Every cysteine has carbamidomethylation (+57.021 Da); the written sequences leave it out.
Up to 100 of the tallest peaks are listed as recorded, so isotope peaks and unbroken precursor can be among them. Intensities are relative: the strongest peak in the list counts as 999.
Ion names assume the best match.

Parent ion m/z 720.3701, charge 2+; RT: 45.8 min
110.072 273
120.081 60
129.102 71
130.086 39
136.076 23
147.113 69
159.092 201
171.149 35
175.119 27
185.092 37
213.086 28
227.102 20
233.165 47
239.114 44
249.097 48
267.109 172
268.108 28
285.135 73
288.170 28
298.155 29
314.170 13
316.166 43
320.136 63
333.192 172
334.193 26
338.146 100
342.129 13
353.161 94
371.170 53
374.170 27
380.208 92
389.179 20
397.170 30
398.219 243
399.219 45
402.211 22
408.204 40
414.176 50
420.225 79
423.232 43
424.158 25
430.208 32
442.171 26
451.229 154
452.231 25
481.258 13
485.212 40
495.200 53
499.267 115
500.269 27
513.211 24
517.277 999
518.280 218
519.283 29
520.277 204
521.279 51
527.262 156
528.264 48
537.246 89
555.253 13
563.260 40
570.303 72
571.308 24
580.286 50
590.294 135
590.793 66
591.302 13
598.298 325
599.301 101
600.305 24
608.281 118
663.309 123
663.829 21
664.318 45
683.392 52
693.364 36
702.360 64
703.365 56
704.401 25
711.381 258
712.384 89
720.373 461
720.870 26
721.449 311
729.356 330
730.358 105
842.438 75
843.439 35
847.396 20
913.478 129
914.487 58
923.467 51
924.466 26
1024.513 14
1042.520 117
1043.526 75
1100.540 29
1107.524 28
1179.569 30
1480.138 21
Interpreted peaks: 110.072 [Imm-H] | 120.081 [Imm-F] | 129.102 [y(1)-H2O] | 130.086 [y(1)-NH3] | 147.113 [y(1)] | 159.092 [Imm-W] | 185.092 [internal-PS] | 213.086 [internal-PD] | 233.165 [a(2)] | 239.114 [internal-HE-CO] | 249.097 [internal-HE-H2O] | 267.109 [internal-HE] | 285.135 [internal-FH] | 314.170 [internal-EAI] | 316.166 [y(2)-NH3] | 320.136 [internal-HEA-H2O] | 333.192 [y(2)] | 334.193 [y(2) isotope] | 338.146 [internal-HEA] | 353.161 [internal-PSW-H2O] | 371.170 [internal-PSW] | 380.208 [b(3)-H2O] | 397.170 [internal-PDPS] | 398.219 [b(3)] | 399.219 [b(3) isotope] | 402.211 [y(3)-H2O] | 414.176 [internal-FHE] | 420.225 [y(3)] | 451.229 [internal-HEAI] | 452.231 [internal-HEAI isotope] | 485.212 [internal-FHEA] | 499.267 [y(4)-H2O] | 500.269 [y(4)-H2O isotope] | 517.277 [y(4)] | 518.280 [y(4) isotope] | 519.283 [y(4) 2nd isotope] | 527.262 [b(4)] | 528.264 [b(4) isotope] | 570.303 [a(5)] | 571.308 [a(5) isotope] | 580.286 [b(5)-H2O] | 590.294 [y(10)²⁺] | 590.793 [y(10)²⁺ isotope] | 598.298 [b(5)] | 599.301 [b(5) isotope] | 600.305 [b(5) 2nd isotope] | 663.829 [y(11)²⁺] | 683.392 [a(6)] | 711.381 [b(6)] | 712.384 [b(6) isotope] | 720.373 [parent²⁺] | 720.870 [parent²⁺ isotope] | 729.356 [y(6)] | 730.358 [y(6) isotope] | 842.438 [y(7)] | 843.439 [y(7) isotope] | 913.478 [y(8)] | 914.487 [y(8) isotope] | 923.467 [b(8)] | 924.466 [b(8) isotope] | 1024.513 [y(9)-H2O] | 1042.520 [y(9)] | 1043.526 [y(9) isotope] | 1179.569 [y(10)]
Peptide: LFHEAIPDPSWK
Probability correct: 99%
Alternatives: nothing close
Calculated mass: 1438.7245 Da | Error: +0.8 ppm | Backbone bonds with an ion: 10 of 11 | Source protein: D-amino-acid oxidase (DAO, P14920) | Protein positions: 97-108 | Taxon: Homo sapiens | Precursor neutral mass: 1438.726 Da

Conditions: The material is from Homo sapiens. Fragmentation | HCD.